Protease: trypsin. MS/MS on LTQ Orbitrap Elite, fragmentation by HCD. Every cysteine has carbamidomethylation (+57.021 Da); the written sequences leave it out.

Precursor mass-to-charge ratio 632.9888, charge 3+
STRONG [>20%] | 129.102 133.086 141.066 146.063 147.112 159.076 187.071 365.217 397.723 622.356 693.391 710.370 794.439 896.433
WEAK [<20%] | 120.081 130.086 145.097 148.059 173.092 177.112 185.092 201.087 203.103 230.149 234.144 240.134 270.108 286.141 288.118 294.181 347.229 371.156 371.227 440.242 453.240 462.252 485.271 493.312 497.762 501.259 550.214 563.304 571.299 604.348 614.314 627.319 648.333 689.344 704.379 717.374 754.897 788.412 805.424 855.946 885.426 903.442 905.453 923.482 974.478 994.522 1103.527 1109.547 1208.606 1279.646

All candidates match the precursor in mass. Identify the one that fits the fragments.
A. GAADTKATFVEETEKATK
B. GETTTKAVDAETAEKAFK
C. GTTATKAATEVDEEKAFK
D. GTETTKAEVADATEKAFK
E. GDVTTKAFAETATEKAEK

Answer: B

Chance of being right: 0.99
Labelled peaks: y1+ at 147.11 | y2+ at 294.18 | y3+ at 365.22 | y4+ at 493.31 | y5+ at 622.36 | y6+ at 693.39 | y7+ at 794.44 | y7++ at 397.72 | y8+ at 923.48 | y9+ at 994.52 | y9++ at 497.76 | y10+ at 1109.55 | y11+ at 1208.61 | y12+ at 1279.65 | y13++ at 704.38 | y14++ at 754.90 | y15++ at 805.42 | y16++ at 855.95 | b2+ at 187.07 | b3+ at 288.12 | b7+ at 689.34 | b8+ at 788.41 | b9+ at 903.44 | b10+ at 974.48 | b11+ at 1103.53 | y1-H2O+ at 129.10 | y1-NH3+ at 130.09 | y5-H2O+ at 604.35 | y8-H2O++ at 453.24 | b3-H2O+ at 270.11 | b4-H2O+ at 371.16 | b9-H2O+ at 885.43 | a2+ at 159.08 | prec-NH3+++ at 627.32 | int. TA-CO at 145.10 | int. TA at 173.09 | int. TT-H2O at 185.09 | int. AE at 201.09 | int. TT at 203.10 | int. TK at 230.15 | int. AVD at 286.14 | immonium F at 120.08